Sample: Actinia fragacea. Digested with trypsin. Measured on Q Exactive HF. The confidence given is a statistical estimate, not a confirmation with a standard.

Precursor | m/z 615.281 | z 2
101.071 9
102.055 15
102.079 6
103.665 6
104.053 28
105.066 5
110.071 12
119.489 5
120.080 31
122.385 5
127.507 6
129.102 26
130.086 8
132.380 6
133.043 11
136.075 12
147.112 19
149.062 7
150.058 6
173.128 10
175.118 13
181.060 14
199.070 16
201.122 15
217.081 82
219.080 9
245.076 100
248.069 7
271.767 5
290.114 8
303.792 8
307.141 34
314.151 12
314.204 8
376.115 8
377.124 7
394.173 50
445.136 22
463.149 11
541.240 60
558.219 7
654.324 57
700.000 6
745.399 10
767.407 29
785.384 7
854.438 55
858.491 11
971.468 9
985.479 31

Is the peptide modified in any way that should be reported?
Yes, it has carbamidomethylation on C9.

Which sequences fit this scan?
DEMSLLFSC[Carbamidomethyl]K
Probability correct: 0.99

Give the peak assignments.
m/z 102.055: imm. E
m/z 104.053: imm. M
m/z 120.080: imm. F
m/z 129.102: y1-H2O
m/z 130.086: y1-NH3
m/z 133.043: imm. C(cam)
m/z 147.112: y1
m/z 173.128: int SL-CO
m/z 201.122: int SL
m/z 217.081: a2
m/z 219.080: int MS
m/z 245.076: b2
m/z 248.069: int SC[Carbamidomethyl]
m/z 290.114: y2-NH3
m/z 307.141: y2
m/z 314.204: int SLL
m/z 376.115: b3
m/z 394.173: y3
m/z 445.136: b4-H2O
m/z 463.149: b4
m/z 541.240: y4
m/z 558.219: b5-H2O
m/z 654.324: y5
m/z 767.407: y6
m/z 854.438: y7
m/z 985.479: y8

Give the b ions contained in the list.
b2, b3 and b4.

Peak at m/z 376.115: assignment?
The m/z 376.115 peak is b3, meaning the first 3 residues (DEM), charge 1+.

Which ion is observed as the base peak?
At m/z 245.076 the ion is b2, which denotes the first 2 residues (DE), charge 1+.